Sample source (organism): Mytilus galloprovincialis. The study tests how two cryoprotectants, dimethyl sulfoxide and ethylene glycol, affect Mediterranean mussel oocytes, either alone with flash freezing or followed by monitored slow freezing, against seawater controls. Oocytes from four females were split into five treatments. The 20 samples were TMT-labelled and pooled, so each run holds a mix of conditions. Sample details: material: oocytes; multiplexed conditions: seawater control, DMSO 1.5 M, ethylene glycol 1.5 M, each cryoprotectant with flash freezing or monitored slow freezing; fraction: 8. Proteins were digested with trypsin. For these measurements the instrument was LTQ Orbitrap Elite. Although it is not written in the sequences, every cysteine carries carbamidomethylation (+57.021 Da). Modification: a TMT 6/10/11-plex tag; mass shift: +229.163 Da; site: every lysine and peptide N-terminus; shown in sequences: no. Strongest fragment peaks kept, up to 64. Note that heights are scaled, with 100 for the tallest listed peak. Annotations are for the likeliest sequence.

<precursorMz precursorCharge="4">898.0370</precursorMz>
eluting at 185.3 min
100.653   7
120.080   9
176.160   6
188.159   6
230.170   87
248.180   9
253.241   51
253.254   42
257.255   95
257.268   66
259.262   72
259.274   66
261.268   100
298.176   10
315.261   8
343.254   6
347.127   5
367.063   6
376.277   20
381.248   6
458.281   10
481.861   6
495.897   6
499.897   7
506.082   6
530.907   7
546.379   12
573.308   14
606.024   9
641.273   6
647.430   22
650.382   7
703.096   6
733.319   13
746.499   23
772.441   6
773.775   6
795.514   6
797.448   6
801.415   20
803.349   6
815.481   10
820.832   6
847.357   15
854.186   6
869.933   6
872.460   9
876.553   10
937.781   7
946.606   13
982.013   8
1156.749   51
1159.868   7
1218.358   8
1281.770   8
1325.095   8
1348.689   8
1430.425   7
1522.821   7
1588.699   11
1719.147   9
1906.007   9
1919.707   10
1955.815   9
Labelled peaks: 376.277 y1 +K; 546.379 y3 +GL; 647.430 y4 +T; 746.499 y5 +V; 946.606 y7 +SI; 1156.749 y9 +PI; 343.254 b1 +I; 458.281 b2 +D; 573.308 b3 +D; 801.415 b5 +ID; 872.460 b6 +A; 982.013 b13++; 315.261 a1; 120.080 imm. F; 230.170 whole tag
Possible peptides:
#1 IDDIDAKFEIQDTLKPISIVTGLK (99%)
Modifications: only the fixed ones; Elemental formula: C153[13C]16H282N32[15N]4O47; Backbone bonds with an ion: 12 of 23; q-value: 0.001; From protein: Uncharacterized protein (MGAL_10B007857, A0A8B6DKJ4); Location: 270-293; Observed mass: 3588.119 Da